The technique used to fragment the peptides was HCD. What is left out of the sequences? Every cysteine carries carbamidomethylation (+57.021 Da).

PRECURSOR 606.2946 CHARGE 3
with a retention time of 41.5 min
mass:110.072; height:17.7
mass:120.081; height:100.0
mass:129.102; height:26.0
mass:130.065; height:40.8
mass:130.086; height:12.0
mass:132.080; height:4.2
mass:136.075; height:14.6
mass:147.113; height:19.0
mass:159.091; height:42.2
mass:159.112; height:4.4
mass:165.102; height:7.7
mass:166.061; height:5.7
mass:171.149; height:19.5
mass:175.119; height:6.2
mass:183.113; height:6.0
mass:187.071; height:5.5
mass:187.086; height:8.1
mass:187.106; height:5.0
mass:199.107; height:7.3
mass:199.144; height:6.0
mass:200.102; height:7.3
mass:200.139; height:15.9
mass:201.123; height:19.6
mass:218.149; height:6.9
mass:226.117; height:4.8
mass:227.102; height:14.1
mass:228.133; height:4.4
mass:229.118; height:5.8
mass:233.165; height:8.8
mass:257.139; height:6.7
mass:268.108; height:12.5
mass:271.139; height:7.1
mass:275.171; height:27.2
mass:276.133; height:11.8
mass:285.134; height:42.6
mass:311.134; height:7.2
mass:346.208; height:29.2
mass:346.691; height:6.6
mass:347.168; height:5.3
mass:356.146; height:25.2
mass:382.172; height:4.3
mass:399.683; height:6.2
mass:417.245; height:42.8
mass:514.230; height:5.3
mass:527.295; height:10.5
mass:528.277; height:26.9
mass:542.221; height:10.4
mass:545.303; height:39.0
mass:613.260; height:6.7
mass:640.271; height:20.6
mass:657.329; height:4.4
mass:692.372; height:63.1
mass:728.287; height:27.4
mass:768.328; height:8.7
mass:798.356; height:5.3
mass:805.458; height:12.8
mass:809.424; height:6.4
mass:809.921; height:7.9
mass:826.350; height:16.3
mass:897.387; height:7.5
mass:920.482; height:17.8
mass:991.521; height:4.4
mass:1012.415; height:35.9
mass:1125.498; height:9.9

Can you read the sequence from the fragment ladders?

The precursor has m/z 606.2946 and charge 3+, which gives a neutral mass of 1815.862 Da.

Take water plus a proton (19.018) as the start and read the y series from the C-terminus:
y1 147.113: +128.095 = K
y2 218.149: +71.036 = A
y3 275.171: +57.022 = G
y4 346.208: +71.037 = A
y5 417.245: +71.037 = A
y6 545.303: +128.058 = Q
y7 692.372: +147.069 = F
y8 805.458: +113.086 = L/I
y9 920.482: +115.024 = D
y10 991.521: +71.039 = A
Final y -> MH+: 825.35 = an unresolved gap

The b ions, taken from the N-terminus, build up from a proton (1.007):
b2 285.134: +284.127 = a gap consistent with F + H
b(n) 640.271: +355.137 = an unresolved gap
b(n) 826.350: +186.079 = W
b(n) 897.387: +71.037 = A
b(n) 1012.415: +115.028 = D
b(n) 1125.498: +113.083 = L/I

That gives [gap 284.127][gap 355.137]WADLFQAAGAK; these steps do not settle the rest. Mass does not tell L from I, so L stands for either.

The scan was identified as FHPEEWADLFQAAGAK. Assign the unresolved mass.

FH weighs 284.127, for the gap of 284.127.
PEE weighs 355.138, for the gap of 355.137.
Total: 1815.858 Da calculated, 1815.862 Da from the precursor.

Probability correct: 99%
Annotated peaks:
H immonium	110.072
F immonium	120.081
y1-H2O	129.102
y1-NH3	130.086
y1	147.113
W immonium	159.091
int. AD	187.071
int. PE-CO	199.107
int. QA	200.102
y2-H2O	200.139
y2-NH3	201.123
y2	218.149
int. PE	227.102
int. DL	229.118
a2	257.139
int. QAA	271.139
y3	275.171
int. FQ	276.133
b2	285.134
y4	346.208
y7^2	346.691
int. FQA	347.168
int. PEE	356.146
y5	417.245
y6-NH3	528.277
int. PEEW	542.221
y6	545.303
int. PEEWA	613.260
b5	640.271
y7	692.372
int. PEEWAD	728.287
a6	798.356
y8	805.458
b6	826.350
b7	897.387
y9	920.482
y10	991.521
b8	1012.415
b9	1125.498